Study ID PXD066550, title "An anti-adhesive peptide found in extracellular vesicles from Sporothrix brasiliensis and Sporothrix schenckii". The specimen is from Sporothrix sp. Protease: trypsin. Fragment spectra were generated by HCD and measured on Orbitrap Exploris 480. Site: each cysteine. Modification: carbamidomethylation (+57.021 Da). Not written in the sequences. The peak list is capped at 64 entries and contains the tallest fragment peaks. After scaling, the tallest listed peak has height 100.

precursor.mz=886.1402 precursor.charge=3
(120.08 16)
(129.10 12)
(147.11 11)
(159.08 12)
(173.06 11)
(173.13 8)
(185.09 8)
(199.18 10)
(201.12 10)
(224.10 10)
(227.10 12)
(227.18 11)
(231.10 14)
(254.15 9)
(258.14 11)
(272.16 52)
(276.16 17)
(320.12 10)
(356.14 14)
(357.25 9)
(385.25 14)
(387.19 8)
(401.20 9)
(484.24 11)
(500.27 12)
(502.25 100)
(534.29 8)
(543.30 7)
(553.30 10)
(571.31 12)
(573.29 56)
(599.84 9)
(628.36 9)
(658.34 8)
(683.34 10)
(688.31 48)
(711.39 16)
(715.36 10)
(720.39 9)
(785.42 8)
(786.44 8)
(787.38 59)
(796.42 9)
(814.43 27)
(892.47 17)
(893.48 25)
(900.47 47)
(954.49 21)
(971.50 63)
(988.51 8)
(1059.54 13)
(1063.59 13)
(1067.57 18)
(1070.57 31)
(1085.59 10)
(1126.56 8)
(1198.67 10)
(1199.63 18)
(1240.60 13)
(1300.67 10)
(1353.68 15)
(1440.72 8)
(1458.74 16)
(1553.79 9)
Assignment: TGLIDASGVASLLGTTEVAIVDAPEEK
Reliability: 0.99
Formula: C115H194N28O43
Precursor error: +5.0 ppm
Intensity explained: 77%
Backbone bonds with an ion: 21 of 26
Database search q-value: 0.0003
Protein match: Chaperonin (HSP60, A0ABP0BD99)
Location: 540-566
Peaks accounted for:
(120.08 16) [?]
(129.10 12) [y1-18]
(147.11 11) [y1]
(159.08 12) [b2]
(173.06 11) [?]
(173.13 8) [internal SL-28]
(185.09 8) [?]
(199.18 10) [internal LI-28]
(201.12 10) [internal SL]
(224.10 10) [?]
(227.10 12) [internal PE]
(227.18 11) [internal LI]
(231.10 14) [internal TE]
(254.15 9) [b3-18]
(258.14 11) [y2-18]
(272.16 52) [b3]
(276.16 17) [y2]
(320.12 10) [?]
(356.14 14) [internal PEE]
(357.25 9) [a4]
(385.25 14) [b4]
(387.19 8) [y3-18]
(401.20 9) [?]
(484.24 11) [y4-18]
(500.27 12) [b5]
(502.25 100) [y4]
(534.29 8) [?]
(543.30 7) [?]
(553.30 10) [b6-18]
(571.31 12) [b6]
(573.29 56) [y5]
(599.84 9) [?]
(628.36 9) [?]
(658.34 8) [b7]
(683.34 10) [?]
(688.31 48) [y6]
(711.39 16) [?]
(715.36 10) [b8]
(720.39 9) [?]
(785.42 8) [?]
(786.44 8) [a9]
(787.38 59) [y7]
(796.42 9) [b9-18]
(814.43 27) [b9]
(892.47 17) [?]
(893.48 25) [?]
(900.47 47) [y8]
(954.49 21) [b11-18]
(971.50 63) [y9]
(988.51 8) [?]
(1059.54 13) [?]
(1063.59 13) [?]
(1067.57 18) [b12-18]
(1070.57 31) [y10]
(1085.59 10) [b12]
(1126.56 8) [?]
(1198.67 10) [b13]
(1199.63 18) [y11]
(1240.60 13) [?]
(1300.67 10) [y12]
(1353.68 15) [?]
(1440.72 8) [y14-18]
(1458.74 16) [y14]
(1553.79 9) [y15-18]